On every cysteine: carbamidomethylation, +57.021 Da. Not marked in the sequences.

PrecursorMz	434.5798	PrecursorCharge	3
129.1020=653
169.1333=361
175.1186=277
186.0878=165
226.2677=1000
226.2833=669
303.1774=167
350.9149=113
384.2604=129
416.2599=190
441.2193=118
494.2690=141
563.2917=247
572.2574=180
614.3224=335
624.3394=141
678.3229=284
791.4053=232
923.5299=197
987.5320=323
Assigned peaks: 175.1186 = y1+ | 303.1774 = y2+ | 416.2599 = y3+ | 494.2690 = y8++ | 563.2917 = y4+ | 614.3224 = y5-CH4SO+ | 678.3229 = y5+ | 791.4053 = y6+ | 923.5299 = y8-CH4SO+ | 987.5320 = y8+
Ranking:
* VSKPVLN(deam)M(ox)LQR (99%)
Modified residues: deamidation on N7 and oxidation on M8
Elemental formula: C56H100N16O17S
Calculated monoisotopic mass: 1300.7173 Da
Precursor error: +0.2 ppm
Share of listed intensity explained: 40%
Backbone bonds with an ion: 7 of 10
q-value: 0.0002
Protein match: 60S ribosomal protein L7 (CHLRE_12g537800v5, A0A2K3D598)
Protein positions: 116-126
Precursor neutral mass: 1300.718 Da
Stretches of unproven order: V1-K3, P4-V5

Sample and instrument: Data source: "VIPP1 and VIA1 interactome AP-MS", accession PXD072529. Species listed for the study: Synechocystis sp. PCC 6803 and Chlamydomonas reinhardtii. enzyme=trypsin. Fragmentation was done with HCD.